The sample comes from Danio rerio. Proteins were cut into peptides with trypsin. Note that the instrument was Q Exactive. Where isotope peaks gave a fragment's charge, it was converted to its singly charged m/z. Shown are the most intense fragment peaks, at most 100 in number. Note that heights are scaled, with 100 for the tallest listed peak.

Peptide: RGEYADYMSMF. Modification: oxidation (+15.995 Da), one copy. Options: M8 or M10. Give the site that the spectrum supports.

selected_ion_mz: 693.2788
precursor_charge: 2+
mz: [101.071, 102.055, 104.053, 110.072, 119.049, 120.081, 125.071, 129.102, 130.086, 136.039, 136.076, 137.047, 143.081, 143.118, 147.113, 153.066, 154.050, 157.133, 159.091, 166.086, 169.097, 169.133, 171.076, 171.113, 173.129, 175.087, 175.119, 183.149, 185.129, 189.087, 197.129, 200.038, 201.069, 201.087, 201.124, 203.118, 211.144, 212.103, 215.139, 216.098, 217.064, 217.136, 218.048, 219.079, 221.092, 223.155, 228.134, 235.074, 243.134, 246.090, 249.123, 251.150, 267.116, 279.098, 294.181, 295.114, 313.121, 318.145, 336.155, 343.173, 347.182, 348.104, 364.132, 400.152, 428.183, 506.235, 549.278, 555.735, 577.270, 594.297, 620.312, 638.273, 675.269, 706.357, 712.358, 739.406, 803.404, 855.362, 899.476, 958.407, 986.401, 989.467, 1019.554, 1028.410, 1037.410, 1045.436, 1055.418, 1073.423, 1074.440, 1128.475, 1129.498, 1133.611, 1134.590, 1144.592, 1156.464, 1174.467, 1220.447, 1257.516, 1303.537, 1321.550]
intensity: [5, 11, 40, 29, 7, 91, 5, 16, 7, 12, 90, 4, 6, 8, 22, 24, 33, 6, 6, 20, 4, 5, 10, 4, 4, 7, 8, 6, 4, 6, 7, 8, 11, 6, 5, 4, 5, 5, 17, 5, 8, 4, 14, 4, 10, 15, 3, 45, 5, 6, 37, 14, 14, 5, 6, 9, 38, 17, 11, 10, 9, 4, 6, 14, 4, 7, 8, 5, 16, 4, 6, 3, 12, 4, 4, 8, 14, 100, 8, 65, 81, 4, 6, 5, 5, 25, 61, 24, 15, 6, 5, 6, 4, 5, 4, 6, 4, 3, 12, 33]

The assignment to M10 agrees with y2 at 313.121, b8 at 986.401 and b9 at 1073.423, while the assignment to M8 does not. M10 bears the modification, and the peptide is RGEYADYMSM(ox)F.

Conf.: secure
Fragment assignments:
y1: 166.086
y2: 313.121
y3: 400.152
b3: 343.173
b4: 506.235
b5: 577.270
b7: 855.362
b7^2: 428.183
b8: 986.401
b9: 1073.423
y2-64: 249.123
y3-64: 336.155
b6-17: 675.269
b9-18: 1055.418
b10-64: 1156.464
a5: 549.278
a8: 958.407
a9: 1045.436
int MS-18: 201.069
int SM(ox)-18: 217.064
int MS: 219.079
int SM(ox): 235.074
int DY: 279.098
E immonium: 102.055
M immonium: 104.053
F immonium: 120.081
Y immonium: 136.076